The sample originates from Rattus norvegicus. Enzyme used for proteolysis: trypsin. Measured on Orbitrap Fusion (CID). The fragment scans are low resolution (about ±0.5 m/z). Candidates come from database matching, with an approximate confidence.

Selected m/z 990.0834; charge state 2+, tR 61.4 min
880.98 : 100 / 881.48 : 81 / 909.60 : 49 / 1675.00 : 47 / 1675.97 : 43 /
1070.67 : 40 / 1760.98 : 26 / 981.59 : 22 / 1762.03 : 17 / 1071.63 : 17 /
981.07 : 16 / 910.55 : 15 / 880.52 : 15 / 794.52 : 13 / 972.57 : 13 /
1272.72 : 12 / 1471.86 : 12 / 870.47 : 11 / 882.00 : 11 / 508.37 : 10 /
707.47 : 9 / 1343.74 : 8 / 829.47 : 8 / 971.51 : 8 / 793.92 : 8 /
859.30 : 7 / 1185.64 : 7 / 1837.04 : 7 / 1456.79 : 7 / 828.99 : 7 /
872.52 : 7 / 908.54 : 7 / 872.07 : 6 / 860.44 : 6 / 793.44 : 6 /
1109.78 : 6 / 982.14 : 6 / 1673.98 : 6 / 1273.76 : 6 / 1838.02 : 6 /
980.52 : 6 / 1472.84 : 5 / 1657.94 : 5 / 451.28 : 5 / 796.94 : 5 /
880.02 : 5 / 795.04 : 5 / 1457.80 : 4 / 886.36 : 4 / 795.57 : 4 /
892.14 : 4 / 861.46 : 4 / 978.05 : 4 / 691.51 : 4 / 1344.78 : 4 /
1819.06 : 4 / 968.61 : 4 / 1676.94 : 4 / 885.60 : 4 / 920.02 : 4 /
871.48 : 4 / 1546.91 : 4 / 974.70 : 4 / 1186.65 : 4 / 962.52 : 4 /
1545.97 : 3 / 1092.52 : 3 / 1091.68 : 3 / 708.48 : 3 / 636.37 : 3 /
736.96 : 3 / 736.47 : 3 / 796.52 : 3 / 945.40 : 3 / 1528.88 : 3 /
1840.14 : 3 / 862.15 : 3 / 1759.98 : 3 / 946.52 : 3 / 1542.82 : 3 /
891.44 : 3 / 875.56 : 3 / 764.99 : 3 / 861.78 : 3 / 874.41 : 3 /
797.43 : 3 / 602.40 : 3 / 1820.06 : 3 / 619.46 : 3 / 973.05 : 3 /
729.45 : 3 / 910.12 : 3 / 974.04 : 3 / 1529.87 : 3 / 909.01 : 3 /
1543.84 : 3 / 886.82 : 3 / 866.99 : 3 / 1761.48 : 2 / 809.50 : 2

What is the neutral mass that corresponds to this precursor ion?
Subtract 1.00728 from the m/z and multiply the result by 2: 1978.152 Da.

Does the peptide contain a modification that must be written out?
Yes, record an iTRAQ 8-plex tag on the N-terminus, an iTRAQ 8-plex tag on K2 and an iTRAQ 8-plex tag on K10.

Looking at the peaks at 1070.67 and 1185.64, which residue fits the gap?
The spacing comes out at 114.97. That corresponds to aspartate (D), residue mass 115.03.

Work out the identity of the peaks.
451.28 = y1 +K[+304.2054] | 508.37 = y2 +G | 636.37 = y3 +Q | 707.47 = y4 +A | 870.47 = y5 +Y | 1070.67 = y7 +SL | 1185.64 = y8 +D | 809.50 = y9++ +K[+304.2054] | 794.52 = b2 +[+304.2054]-GK[+304.2054] | 909.60 = b3 +D | 1109.78 = b5 +SL | 1272.72 = b6 +Y | 1343.74 = b7 +A | 1471.86 = b8 +Q | 1528.88 = b9 +G | 619.46 = y3-NH3 | 1091.68 = b5-H2O | 881.48 = a3 | 968.61 = a4 | 981.07 = precursor-H2O++ | 708.48 = y4 M+1 | 871.48 = y5 M+1 | 1071.63 = y7 M+1 | 1186.65 = y8 M+1 | 1273.76 = b6 M+1 | 1344.78 = b7 M+1 | 1472.84 = b8 M+1 | 1529.87 = b9 M+1

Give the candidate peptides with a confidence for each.
1. [+304.2054]-GK[+304.2054]DSLYAQGK[+304.2054] - 99%